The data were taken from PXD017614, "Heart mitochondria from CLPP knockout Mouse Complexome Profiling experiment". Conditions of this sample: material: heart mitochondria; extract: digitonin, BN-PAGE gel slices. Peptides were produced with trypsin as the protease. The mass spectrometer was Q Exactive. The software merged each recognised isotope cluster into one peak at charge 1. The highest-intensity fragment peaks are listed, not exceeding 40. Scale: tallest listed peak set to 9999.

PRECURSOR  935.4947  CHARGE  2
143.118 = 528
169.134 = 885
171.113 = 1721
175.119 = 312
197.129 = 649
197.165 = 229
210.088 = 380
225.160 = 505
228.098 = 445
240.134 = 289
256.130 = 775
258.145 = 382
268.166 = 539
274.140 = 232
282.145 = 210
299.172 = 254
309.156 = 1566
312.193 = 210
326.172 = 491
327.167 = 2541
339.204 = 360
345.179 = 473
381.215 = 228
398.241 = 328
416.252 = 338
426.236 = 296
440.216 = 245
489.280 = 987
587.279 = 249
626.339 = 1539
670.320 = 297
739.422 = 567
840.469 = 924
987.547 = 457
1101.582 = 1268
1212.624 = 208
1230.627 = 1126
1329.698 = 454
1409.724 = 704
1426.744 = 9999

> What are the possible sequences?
{"VASSVPVENFTIHGGLSR": "99%"}

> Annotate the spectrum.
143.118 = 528 [a2]
169.134 = 885 [int(VP-CO)]
171.113 = 1721 [b2]
175.119 = 312 [y1]
197.129 = 649 [int(VP)]
197.165 = 229 [unassigned]
210.088 = 380 [unassigned]
225.160 = 505 [unassigned]
228.098 = 445 [unassigned]
240.134 = 289 [b3-H2O]
256.130 = 775 [int(SSV-H2O)]
258.145 = 382 [b3]
268.166 = 539 [unassigned]
274.140 = 232 [int(SSV)]
282.145 = 210 [unassigned]
299.172 = 254 [unassigned]
309.156 = 1566 [unassigned]
312.193 = 210 [unassigned]
326.172 = 491 [int(PVE)]
327.167 = 2541 [b4-H2O]
339.204 = 360 [unassigned]
345.179 = 473 [b4]
381.215 = 228 [unassigned]
398.241 = 328 [unassigned]
416.252 = 338 [unassigned]
426.236 = 296 [b5-H2O]
440.216 = 245 [int(PVEN)]
489.280 = 987 [y5]
587.279 = 249 [int(PVENF)]
626.339 = 1539 [y6]
670.320 = 297 [unassigned]
739.422 = 567 [y7]
840.469 = 924 [y8]
987.547 = 457 [y9]
1101.582 = 1268 [y10]
1212.624 = 208 [y11-H2O]
1230.627 = 1126 [y11]
1329.698 = 454 [y12]
1409.724 = 704 [y13-NH3]
1426.744 = 9999 [y13]

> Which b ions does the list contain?
b2, b3 and b4.

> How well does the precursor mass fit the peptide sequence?
Computed m/z 935.4945, giving +0.2 ppm error.

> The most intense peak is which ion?
m/z: 1426.744 | Ion: y13 | Description: the last 13 residues (PVENFTIHGGLSR), charge 1+

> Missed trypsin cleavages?
None present.